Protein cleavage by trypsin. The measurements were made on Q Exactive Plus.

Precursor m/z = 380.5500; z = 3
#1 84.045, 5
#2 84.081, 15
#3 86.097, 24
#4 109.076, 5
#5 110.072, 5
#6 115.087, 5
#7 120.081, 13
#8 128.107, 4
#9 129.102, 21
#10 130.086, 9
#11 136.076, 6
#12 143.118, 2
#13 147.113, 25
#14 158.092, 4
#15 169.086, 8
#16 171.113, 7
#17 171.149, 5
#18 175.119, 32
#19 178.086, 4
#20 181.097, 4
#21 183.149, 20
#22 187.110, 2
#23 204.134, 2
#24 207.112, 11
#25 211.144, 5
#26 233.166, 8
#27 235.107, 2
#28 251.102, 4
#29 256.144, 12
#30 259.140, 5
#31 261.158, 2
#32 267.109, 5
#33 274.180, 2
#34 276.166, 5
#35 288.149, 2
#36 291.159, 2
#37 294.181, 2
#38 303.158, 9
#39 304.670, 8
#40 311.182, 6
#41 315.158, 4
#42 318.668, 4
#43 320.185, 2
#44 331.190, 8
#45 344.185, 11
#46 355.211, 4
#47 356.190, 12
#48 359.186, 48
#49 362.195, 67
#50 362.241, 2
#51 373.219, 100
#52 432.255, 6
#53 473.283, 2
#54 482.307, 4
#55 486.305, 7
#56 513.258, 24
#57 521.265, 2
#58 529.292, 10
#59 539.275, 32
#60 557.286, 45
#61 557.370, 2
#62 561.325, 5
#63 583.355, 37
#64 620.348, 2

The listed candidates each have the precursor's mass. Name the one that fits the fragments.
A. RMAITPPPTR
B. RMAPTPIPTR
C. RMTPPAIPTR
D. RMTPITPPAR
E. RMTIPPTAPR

Choose B, RMAPTPIPTR.

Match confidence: 99%
Assignments: 86.097 imm L/I; 158.092 y1-NH3; 175.119 y1; 183.149 int. PI-CO; 211.144 int. PI; 259.140 y2-NH3; 261.158 y7³⁺; 276.166 y2; 288.149 b2; 318.668 b6-H2O²⁺; 331.190 a3; 355.211 y3-H2O; 356.190 y3-NH3; 359.186 b3; 373.219 y3; 486.305 y4; 529.292 a5; 539.275 b5-H2O; 557.286 b5; 583.355 y5